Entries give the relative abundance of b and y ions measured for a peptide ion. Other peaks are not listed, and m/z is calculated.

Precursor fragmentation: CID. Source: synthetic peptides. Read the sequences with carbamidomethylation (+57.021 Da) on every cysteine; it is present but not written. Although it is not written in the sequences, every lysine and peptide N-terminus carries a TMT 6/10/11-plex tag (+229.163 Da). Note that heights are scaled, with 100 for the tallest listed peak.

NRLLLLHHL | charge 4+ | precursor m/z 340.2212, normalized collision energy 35
132.102   4% (y1)
203.614   3% (y3²⁺)
250.661   5% (b2²⁺)
260.156   5% (y4²⁺)
269.161   8% (y2)
307.203   13% (b3²⁺)
363.745   38% (b4²⁺)
363.908   12% (b7³⁺)
406.220   34% (y3)
409.594   39% (b8³⁺)
420.287   100% (b5²⁺)
476.829   9% (b6²⁺)
519.304   7% (y4)
545.358   77% (b7²⁺)

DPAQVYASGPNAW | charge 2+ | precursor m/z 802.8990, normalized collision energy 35
345.197   34% (b1)
487.230   12% (y4)
513.287   9% (b3)
544.251   31% (y5)
631.283   59% (y6)
641.346   25% (b4)
702.321   47% (y7)
740.414   84% (b5)
865.384   44% (y8)
903.477   59% (b6)
964.452   12% (y9)
974.514   100% (b7)
1061.547   62% (b8)
1092.511   6% (y10)
1118.568   25% (b9)
1260.601   53% (y12)
1329.664   6% (b11)
1400.701   6% (b12)

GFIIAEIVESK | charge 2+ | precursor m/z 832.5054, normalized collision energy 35
287.192   13% (b1)
376.276   49% (y1)
402.755   2% (y5²⁺)
434.260   59% (b2)
463.308   69% (y2)
547.344   96% (b3)
559.337   2% (y8²⁺)
592.350   57% (y3)
615.879   1% (y9²⁺)
660.428   85% (b4)
689.413   9% (y10²⁺)
691.419   71% (y4)
731.465   67% (b5)
804.503   92% (y5)
860.508   86% (b6)
933.545   45% (y6)
973.592   66% (b7)
1004.583   100% (y7)
1072.660   42% (b8)
1117.667   67% (y8)
1201.703   50% (b9)
1230.751   27% (y9)
1288.735   20% (b10)
1377.819   8% (y10)

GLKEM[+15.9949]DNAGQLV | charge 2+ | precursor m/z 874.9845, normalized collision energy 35
574.823   35% (b6²⁺)
601.330   9% (y6)
631.844   9% (b7²⁺)
667.363   17% (b8²⁺)
695.874   9% (b9²⁺)
757.534   4% (b3)
759.903   96% (b10²⁺)
816.445   100% (b11²⁺)
886.576   4% (b4)
1148.639   13% (b6)

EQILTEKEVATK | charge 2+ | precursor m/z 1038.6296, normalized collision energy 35
359.213   19% (b1)
376.276   38% (y1)
477.323   55% (y2)
487.271   70% (b2)
548.361   44% (y3)
567.368   23% (y6²⁺)
600.355   70% (b3)
631.890   4% (y7²⁺)
647.429   46% (y4)
650.897   7% (b7²⁺)
682.414   16% (y8²⁺)
713.440   64% (b4)
715.419   29% (b8²⁺)
738.956   20% (y9²⁺)
764.953   45% (b9²⁺)
776.472   36% (y5)
795.498   16% (y10²⁺)
800.472   29% (b10²⁺)
814.487   31% (b5)
850.995   45% (b11²⁺)
859.527   77% (y11²⁺)
943.530   40% (b6)
1133.729   78% (y6)
1262.772   44% (y7)
1300.788   34% (b7)
1363.820   100% (y8)
1429.830   83% (b8)
1476.904   79% (y9)
1528.899   80% (b9)
1589.988   26% (y10)
1599.936   57% (b10)
1700.984   35% (b11)
1718.046   22% (y11)

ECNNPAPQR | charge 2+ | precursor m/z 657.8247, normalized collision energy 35
303.178   2% (y2)
359.213   18% (b1)
400.230   24% (y3)
471.267   4% (y4)
478.722   1% (y8²⁺)
519.243   9% (b2)
568.320   40% (y5)
633.286   16% (b3)
682.363   13% (y6)
747.329   53% (b4)
796.406   9% (y7)
844.382   12% (b5)
915.419   100% (b6)
956.437   29% (y8)
1140.531   21% (b8)

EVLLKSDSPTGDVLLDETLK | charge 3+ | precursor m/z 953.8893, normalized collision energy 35
359.213   9% (b1)
376.276   15% (y1)
458.281   9% (b2)
489.360   9% (y2)
521.357   12% (b5²⁺)
564.873   4% (b6²⁺)
571.365   10% (b3)
590.407   15% (y3)
622.387   100% (b7²⁺)
665.903   12% (b8²⁺)
666.385   8% (y10²⁺)
684.449   9% (b4)
714.429   3% (b9²⁺)
716.908   3% (y11²⁺)
719.450   41% (y4)
764.953   10% (b10²⁺)
793.464   7% (b11²⁺)
808.951   1% (y13²⁺)
834.477   30% (y5)
850.977   83% (b12²⁺)
900.511   53% (b13²⁺)
909.980   1% (y15²⁺)
957.053   24% (b14²⁺)
1013.595   26% (b15²⁺)
1041.707   5% (b5)
1060.645   21% (y7)
1071.109   25% (b16²⁺)
1088.609   11% (y16²⁺)
1128.739   3% (b6)
1135.630   19% (b17²⁺)
1145.151   5% (y17²⁺)
1159.714   27% (y8)
1186.154   6% (b18²⁺)
1201.693   10% (y18²⁺)
1242.696   8% (b19²⁺)
1243.766   17% (b7)
1251.228   12% (y19²⁺)
1274.740   3% (y9)
1330.798   8% (b8)
1331.762   8% (y10)
1432.810   2% (y11)
1529.862   7% (y12)
1616.894   27% (y13)
1700.947   1% (b12)
1818.953   2% (y15)

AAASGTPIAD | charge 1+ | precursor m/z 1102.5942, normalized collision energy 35
372.244   11% (b2)
415.219   5% (y4)
443.282   18% (b3)
530.314   19% (b4)
587.335   26% (b5)
660.320   31% (y7)
688.383   100% (b6)
785.435   2% (b7)
802.394   1% (y9)
898.520   51% (b8)
969.557   55% (b9)

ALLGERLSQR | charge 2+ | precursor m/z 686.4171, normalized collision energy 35
301.207   22% (b1)
303.178   5% (y2)
330.201   2% (y5²⁺)
390.210   10% (y3)
414.291   32% (b2)
435.274   10% (b6²⁺)
479.775   10% (y8²⁺)
491.816   2% (b7²⁺)
503.294   49% (y4)
527.375   41% (b3)
535.332   7% (b8²⁺)
536.317   22% (y9²⁺)
584.397   27% (b4)
599.361   95% (b9²⁺)
659.395   93% (y5)
713.440   100% (b5)
788.437   7% (y6)
845.459   15% (y7)
869.541   22% (b6)
958.543   10% (y8)
982.625   5% (b7)
1069.657   15% (b8)
1071.627   7% (y9)
1197.715   78% (b9)

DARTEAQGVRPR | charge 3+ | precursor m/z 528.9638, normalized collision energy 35
272.172   9% (y2)
286.671   6% (b3²⁺)
337.195   3% (b4²⁺)
345.197   62% (b1)
392.233   25% (y7²⁺)
401.716   16% (b5²⁺)
428.273   6% (y3)
437.235   6% (b6²⁺)
456.754   3% (y8²⁺)
501.264   25% (b7²⁺)
507.278   47% (y9²⁺)
572.335   3% (b3)
579.309   6% (b9²⁺)
584.363   6% (y5)
585.329   6% (y10²⁺)
620.847   100% (y11²⁺)
657.360   16% (b10²⁺)
705.886   19% (b11²⁺)
712.421   3% (y6)
783.458   6% (y7)
802.426   6% (b5)

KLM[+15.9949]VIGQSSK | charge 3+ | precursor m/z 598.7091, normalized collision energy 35
376.276   17% (y1)
424.277   33% (b3²⁺)
463.308   33% (y2)
474.290   50% (y7²⁺)
530.354   83% (b5²⁺)
550.340   50% (y3)
558.864   50% (b6²⁺)
622.894   50% (b7²⁺)
666.410   17% (b8²⁺)
678.398   33% (y4)
735.420   100% (y5)
848.504   33% (y6)

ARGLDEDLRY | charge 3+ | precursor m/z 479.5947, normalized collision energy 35
182.081   1% (y1)
229.158   2% (b2²⁺)
371.724   29% (b5²⁺)
436.245   7% (b6²⁺)
451.266   58% (y3)
457.308   15% (b2)
493.759   100% (b7²⁺)
550.301   6% (b8²⁺)
566.293   3% (y4)
568.788   3% (y9²⁺)
627.414   2% (b4)
695.336   9% (y5)
810.363   1% (y6)

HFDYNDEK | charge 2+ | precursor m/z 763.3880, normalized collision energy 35
367.229   16% (b1)
376.276   19% (y1)
449.229   3% (y5²⁺)
505.318   63% (y2)
506.743   14% (y6²⁺)
514.298   12% (b2)
580.277   2% (y7²⁺)
620.345   7% (y3)
629.324   100% (b3)
734.388   15% (y4)
792.388   7% (b4)
897.452   85% (y5)
906.431   8% (b5)
1012.478   20% (y6)
1021.458   59% (b6)
1150.500   11% (b7)
1159.547   33% (y7)

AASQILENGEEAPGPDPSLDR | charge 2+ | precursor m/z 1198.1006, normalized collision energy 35
372.244   1% (b2)
459.276   2% (b3)
587.315   100% (y5)
700.419   9% (b5)
799.394   1% (y7)
813.503   9% (b6)
856.416   3% (y8)
942.546   12% (b7)
953.469   29% (y9)
1024.506   14% (y10)
1056.589   6% (b8)
1113.610   2% (b9)
1153.548   6% (y11)
1242.653   7% (b10)
1282.591   1% (y12)
1339.612   6% (y13)
1371.695   20% (b11)
1442.732   44% (b12)
1453.655   8% (y14)
1539.785   1% (b13)
1582.698   6% (y15)
1596.807   3% (b14)
1695.782   9% (y16)
1808.886   64% (b16)